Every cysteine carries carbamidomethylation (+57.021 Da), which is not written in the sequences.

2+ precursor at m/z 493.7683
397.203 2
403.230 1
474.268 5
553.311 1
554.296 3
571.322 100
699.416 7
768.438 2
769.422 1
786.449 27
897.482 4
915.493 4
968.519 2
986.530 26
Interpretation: AESKPALDR
Match confidence: 0.99
PTMs: none | Formula: C41H71N13O15 | Mass error: +2.8 ppm | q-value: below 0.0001 | Order taken from the database: L7-R9
Interpreted peaks:
403.230	y3
474.268	y4
571.322	y5
699.416	y6
786.449	y7
915.493	y8
553.311	y5-18
554.296	y5-17
768.438	y7-18
769.422	y7-17
897.482	y8-18
986.530	precursor

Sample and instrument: Taxon: Chryseobacterium nematophagum. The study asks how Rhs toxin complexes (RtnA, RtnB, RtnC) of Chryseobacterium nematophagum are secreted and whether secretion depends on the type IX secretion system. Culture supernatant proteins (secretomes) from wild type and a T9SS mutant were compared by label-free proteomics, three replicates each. Conditions of this sample: material: culture supernatant (secreted proteins); time: overnight culture; extract: TCA precipitation. Digestion protease: trypsin. The data come from timsTOF HT.